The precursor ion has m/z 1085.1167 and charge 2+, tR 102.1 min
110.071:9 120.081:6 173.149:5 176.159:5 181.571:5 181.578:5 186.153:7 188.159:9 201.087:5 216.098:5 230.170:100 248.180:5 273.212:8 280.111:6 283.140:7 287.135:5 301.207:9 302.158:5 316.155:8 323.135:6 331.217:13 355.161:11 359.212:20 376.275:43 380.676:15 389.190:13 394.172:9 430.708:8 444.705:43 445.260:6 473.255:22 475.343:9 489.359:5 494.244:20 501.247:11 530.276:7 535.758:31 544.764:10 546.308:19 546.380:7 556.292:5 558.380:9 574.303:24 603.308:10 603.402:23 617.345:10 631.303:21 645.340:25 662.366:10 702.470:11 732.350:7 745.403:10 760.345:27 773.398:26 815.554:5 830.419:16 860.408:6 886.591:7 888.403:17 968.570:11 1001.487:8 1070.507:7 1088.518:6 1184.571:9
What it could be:
1. (tmt)-ENTAQGPGAEVALVGGLK(tmt), 99%
Mods: a TMT 6/10/11-plex tag on the N-terminus and a TMT 6/10/11-plex tag on K18
Monoisotopic mass: 2168.2207 Da
Error: -0.8 ppm
Matched intensity: 50%
Bond coverage: 14 of 17
Protein: Protein angel homolog 2 (Angel2, Q8K1C0)
Protein positions: 488-505
Observed mass: 2168.219 Da
Ions assigned: 230.170 tag ion, 283.140 internal-QGP, 287.135 internal-NTA, 331.217 a1, 355.161 internal-PGAE, 359.212 b1, 376.275 y1, 445.260 a2, 473.255 b2, 489.359 y2, 546.308 a3, 546.380 y3, 556.292 b3-18, 574.303 b3, 603.402 y4, 617.345 a4, 645.340 b4, 702.470 y5, 745.403 a5, 773.398 b5, 815.554 y6, 830.419 b6, 886.591 y7, 1184.571 b10

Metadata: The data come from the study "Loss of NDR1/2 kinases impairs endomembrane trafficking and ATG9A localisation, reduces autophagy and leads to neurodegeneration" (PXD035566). The analysed material came from Mus musculus. Experimental condition: strain: C57BL/6J background; material: hippocampus; time: postnatal day 20; extract: total proteome (phospho-enrichment flow-through), high-pH reversed-phase fraction; tmt mix: 5 control and 5 Ndr1/2 double knockout hippocampi; fraction: high-pH fraction 4. Digested with trypsin. The instrument in this experiment was Orbitrap Eclipse; ions were fragmented by HCD.